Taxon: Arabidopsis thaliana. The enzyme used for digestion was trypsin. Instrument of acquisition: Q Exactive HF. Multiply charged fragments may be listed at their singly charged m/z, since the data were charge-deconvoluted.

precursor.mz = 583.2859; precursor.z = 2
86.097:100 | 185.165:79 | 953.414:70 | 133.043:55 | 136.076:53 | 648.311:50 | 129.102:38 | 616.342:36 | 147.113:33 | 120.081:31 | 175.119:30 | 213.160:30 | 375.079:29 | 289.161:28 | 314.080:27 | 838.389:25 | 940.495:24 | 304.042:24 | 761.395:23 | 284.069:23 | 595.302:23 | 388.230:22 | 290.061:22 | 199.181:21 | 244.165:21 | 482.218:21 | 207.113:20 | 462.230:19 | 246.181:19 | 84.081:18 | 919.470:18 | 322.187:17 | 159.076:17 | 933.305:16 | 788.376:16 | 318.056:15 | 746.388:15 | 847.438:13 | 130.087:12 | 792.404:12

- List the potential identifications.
  VLDNEIC(+57.02)FR
How sure: 99%

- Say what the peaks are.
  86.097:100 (imm. L/I) | 185.165:79 (a2) | 953.414:70 (y7) | 133.043:55 (imm. C(cam)) | 136.076:53 (n/a) | 648.311:50 (n/a) | 129.102:38 (n/a) | 616.342:36 (n/a) | 147.113:33 (n/a) | 120.081:31 (imm. F) | 175.119:30 (y1) | 213.160:30 (b2) | 375.079:29 (n/a) | 289.161:28 (n/a) | 314.080:27 (n/a) | 838.389:25 (y6) | 940.495:24 (n/a) | 304.042:24 (n/a) | 761.395:23 (n/a) | 284.069:23 (n/a) | 595.302:23 (y4) | 388.230:22 (n/a) | 290.061:22 (n/a) | 199.181:21 (n/a) | 244.165:21 (n/a) | 482.218:21 (y3) | 207.113:20 (n/a) | 462.230:19 (n/a) | 246.181:19 (n/a) | 84.081:18 (n/a) | 919.470:18 (n/a) | 322.187:17 (y2) | 159.076:17 (n/a) | 933.305:16 (n/a) | 788.376:16 (n/a) | 318.056:15 (n/a) | 746.388:15 (n/a) | 847.438:13 (n/a) | 130.087:12 (n/a) | 792.404:12 (n/a)

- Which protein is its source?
  (thale cress) hypothetical protein (AT9943_LOCUS20905, A0A7G2FFI5), residues 589 to 597; number of other genes with the same peptide: 4.

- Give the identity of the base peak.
  For m/z 86.097, the assignment is imm. L/I: the immonium ion of leucine or isoleucine.